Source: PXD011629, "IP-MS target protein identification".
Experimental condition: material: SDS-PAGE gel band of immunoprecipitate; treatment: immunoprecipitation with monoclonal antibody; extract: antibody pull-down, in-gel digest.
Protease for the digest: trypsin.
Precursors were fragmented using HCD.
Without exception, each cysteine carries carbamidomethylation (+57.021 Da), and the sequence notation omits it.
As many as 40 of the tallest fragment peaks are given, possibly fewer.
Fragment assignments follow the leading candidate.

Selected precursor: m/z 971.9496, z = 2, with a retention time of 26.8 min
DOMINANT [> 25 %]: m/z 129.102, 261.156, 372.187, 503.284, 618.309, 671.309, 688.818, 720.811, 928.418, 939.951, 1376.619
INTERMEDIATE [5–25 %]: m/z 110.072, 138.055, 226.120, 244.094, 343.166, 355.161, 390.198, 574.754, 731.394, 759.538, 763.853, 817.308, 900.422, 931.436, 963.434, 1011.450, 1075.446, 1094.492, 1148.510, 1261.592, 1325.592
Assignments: 110.072 [imm. H], 129.102 [y1-18], 244.094 [DQ internal], 261.156 [y2], 372.187 [y3-18], 390.198 [y3], 503.284 [y4], 618.309 [y5], 671.309 [b6], 720.811 [b12^2], 731.394 [y6], 763.853 [y12-17^2], 900.422 [a8], 928.418 [b8], 939.951 [precursor-64^2], 963.434 [precursor-17^2], 1011.450 [b9-64], 1075.446 [b9], 1148.510 [b10-64], 1261.592 [b11-64], 1325.592 [b11], 1376.619 [b12-64]
Possible sequences:
1) VANDRDQEM(+15.99)HIDLENK [0.99]
Calculated mass: 1941.8851 Da
Intensity explained: 85%
Protein match: Pre-mRNA-splicing factor CWC22 homolog (CWC22, Q9HCG8)
Protein positions: 800-815
Precursor neutral mass: 1941.885 Da
Residues whose order the peaks leave open: V1-D6, Q7-E8, N15-K16